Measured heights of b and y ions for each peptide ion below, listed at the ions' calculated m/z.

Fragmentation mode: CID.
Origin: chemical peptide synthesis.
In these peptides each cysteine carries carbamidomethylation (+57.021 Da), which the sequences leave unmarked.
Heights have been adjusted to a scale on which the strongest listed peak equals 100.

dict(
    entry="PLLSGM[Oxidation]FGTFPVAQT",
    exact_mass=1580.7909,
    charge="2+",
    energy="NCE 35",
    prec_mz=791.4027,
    msms=[(1462.740, 1, "b14"), (1371.661, 1, "y13"), (1334.681, 21, "b13"), (1263.644, 34, "b12"), (1258.577, 2, "y12"), (1171.545, 2, "y11"), (1164.576, 1, "b11"), (1114.524, 1, "y10"), (1067.523, 100, "b10"), (967.488, 5, "y9"), (920.455, 22, "b9"), (820.420, 5, "y8"), (819.407, 2, "b8"), (763.398, 7, "y7"), (762.385, 8, "b7"), (662.351, 20, "y6"), (615.317, 7, "b6"), (515.282, 61, "y5"), (468.282, 1, "b5"), (418.230, 1, "y4"), (411.260, 1, "b4"), (324.228, 1, "b3"), (319.161, 7, "y3"), (248.124, 2, "y2")]
)

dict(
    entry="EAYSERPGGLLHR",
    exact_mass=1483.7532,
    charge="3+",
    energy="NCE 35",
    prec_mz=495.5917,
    msms=[(947.422, 1, "b9"), (833.379, 1, "b7"), (749.442, 8, "y7"), (736.326, 1, "b6"), (678.363, 6, "y12++"), (655.828, 2, "b12++"), (652.389, 5, "y6"), (642.844, 45, "y11++"), (595.367, 1, "y5"), (587.299, 1, "b11++"), (561.312, 100, "y10++"), (538.346, 2, "y4"), (530.757, 3, "b10++"), (517.796, 51, "y9++"), (474.215, 38, "b9++"), (453.275, 68, "y8++"), (451.182, 4, "b4"), (425.262, 13, "y3"), (417.193, 3, "b7++"), (375.224, 15, "y7++"), (368.667, 1, "b6++"), (364.150, 2, "b3"), (326.698, 1, "y6++"), (312.178, 6, "y2"), (298.187, 1, "y5++"), (269.677, 3, "y4++"), (213.135, 3, "y3++"), (201.087, 5, "b2"), (175.119, 5, "y1"), (156.593, 2, "y2++")]
)

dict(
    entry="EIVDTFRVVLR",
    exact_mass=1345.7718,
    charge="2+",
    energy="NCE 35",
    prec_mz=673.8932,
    msms=[(1217.736, 1, "y10"), (1172.667, 20, "b10"), (1104.652, 1, "y9"), (1059.583, 6, "b9"), (1005.584, 1, "y8"), (960.515, 3, "b8"), (890.557, 2, "y7"), (861.446, 4, "b7"), (789.509, 1, "y6"), (705.345, 1, "b6"), (642.441, 4, "y5"), (609.372, 36, "y10++"), (586.837, 1, "b10++"), (558.277, 1, "b5"), (552.830, 6, "y9++"), (530.295, 1, "b9++"), (503.296, 7, "y8++"), (486.340, 10, "y4"), (457.229, 1, "b4"), (445.782, 100, "y7++"), (431.227, 1, "b7++"), (395.258, 3, "y6++"), (387.271, 5, "y3"), (342.202, 1, "b3"), (321.724, 1, "y5++"), (288.203, 3, "y2"), (243.134, 2, "b2")]
)